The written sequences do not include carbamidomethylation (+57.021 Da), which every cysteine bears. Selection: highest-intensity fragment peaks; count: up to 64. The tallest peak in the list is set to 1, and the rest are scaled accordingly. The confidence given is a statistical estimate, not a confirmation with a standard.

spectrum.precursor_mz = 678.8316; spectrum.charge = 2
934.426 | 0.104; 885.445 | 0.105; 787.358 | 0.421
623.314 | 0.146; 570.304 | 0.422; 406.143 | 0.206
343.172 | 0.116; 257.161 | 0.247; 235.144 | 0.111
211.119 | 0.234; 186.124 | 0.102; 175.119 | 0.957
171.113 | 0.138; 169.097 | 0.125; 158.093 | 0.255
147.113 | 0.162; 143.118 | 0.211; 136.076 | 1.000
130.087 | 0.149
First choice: ARDESLDFFTR 99%
Modifications: none
Molecular formula: C59H89N17O20
Calculated mass: 1355.6470 Da
Precursor mass error: +1.2 ppm
Matched intensity: 50%
Backbone bonds with an ion: 5 of 10
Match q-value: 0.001
Observed mass: 1355.649 Da
Fragment annotation: {"y1": 175.119, "y4": 570.304, "y7": 885.445, "b3": 343.172, "b7": 787.358, "b8": 934.426, "y1-17": 158.093, "b2-17": 211.119}

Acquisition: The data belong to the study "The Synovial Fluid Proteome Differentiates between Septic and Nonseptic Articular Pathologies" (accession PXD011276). Species of origin: Equus caballus. Recorded for this sample: material: synovial fluid; health: osteoarthritis; extract: ProteoMiner low-abundance protein enrichment, on-bead tryptic digest. Enzyme: trypsin. The measurements were made on Q Exactive.